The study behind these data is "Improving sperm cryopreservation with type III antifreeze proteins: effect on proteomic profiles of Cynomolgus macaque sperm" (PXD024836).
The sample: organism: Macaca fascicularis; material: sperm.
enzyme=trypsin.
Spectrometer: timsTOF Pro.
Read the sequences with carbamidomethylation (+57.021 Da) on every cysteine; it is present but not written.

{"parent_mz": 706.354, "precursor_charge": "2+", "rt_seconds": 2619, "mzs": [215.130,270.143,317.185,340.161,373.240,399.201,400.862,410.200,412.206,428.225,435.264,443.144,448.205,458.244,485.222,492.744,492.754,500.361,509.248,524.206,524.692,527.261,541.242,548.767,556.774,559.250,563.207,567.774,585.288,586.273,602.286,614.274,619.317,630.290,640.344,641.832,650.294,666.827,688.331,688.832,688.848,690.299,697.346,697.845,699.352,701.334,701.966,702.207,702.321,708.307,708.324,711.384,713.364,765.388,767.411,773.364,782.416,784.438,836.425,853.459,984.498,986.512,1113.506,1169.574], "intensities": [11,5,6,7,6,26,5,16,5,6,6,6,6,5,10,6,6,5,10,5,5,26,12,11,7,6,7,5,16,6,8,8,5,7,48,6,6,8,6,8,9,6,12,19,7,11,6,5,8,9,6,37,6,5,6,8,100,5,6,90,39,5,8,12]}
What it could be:
1) ELGQMAAALQSHR | confident
Modifications: none; Elemental formula: C58H98N20O19S; Cleavages seen: 10 of 12; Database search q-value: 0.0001; Precursor neutral mass: 1410.693 Da
Peak identities: 399.201 y3; 527.261 y4; 640.344 y5; 711.384 y6; 782.416 y7; 853.459 y8; 984.498 y9; 492.754 y9²⁺; 556.774 y10²⁺; 1169.574 y11; 585.288 y11²⁺; 641.832 y12²⁺; 559.250 b5; 630.290 b6; 701.334 b7; 509.248 y4-H2O; 765.388 y7-NH3; 836.425 y8-NH3; 410.200 b4-H2O; 541.242 b5-H2O; 697.346 p-H2O²⁺; 697.845 p-NH3²⁺